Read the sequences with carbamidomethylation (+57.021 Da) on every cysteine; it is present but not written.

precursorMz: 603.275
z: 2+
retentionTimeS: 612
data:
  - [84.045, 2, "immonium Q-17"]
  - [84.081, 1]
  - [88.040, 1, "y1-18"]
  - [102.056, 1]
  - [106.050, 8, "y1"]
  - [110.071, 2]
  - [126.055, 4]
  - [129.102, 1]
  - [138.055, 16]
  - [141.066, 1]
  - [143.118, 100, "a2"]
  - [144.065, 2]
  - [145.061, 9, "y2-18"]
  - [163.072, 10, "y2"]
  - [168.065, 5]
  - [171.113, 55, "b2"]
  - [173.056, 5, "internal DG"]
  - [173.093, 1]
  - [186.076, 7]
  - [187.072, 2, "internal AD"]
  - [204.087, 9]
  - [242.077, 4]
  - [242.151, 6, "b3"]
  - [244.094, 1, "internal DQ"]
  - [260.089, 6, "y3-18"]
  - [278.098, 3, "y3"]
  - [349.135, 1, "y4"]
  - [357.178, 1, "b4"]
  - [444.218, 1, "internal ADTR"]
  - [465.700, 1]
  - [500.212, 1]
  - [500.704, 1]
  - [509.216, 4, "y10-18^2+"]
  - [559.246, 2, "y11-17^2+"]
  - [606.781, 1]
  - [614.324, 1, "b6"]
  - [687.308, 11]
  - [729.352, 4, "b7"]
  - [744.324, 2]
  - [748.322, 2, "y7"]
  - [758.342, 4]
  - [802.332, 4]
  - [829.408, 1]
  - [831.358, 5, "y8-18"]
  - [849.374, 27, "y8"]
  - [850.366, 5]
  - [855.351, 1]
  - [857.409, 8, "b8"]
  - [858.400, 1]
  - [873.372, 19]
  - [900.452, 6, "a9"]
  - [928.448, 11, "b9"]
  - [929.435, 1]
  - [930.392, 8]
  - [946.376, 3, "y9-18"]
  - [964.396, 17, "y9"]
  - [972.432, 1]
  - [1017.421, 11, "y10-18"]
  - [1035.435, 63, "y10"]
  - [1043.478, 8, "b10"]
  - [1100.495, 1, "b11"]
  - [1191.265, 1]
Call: AVADTRDQADGS (0.99)
Mods: none
Molecular formula: C46H76N16O22
Explained intensity: 76%
Taxon: Homo sapiens
Residues the ladder does not order: A1-V2

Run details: Source species: Homo sapiens. Sample details: material: breast milk. MS2 fragmentation method: HCD.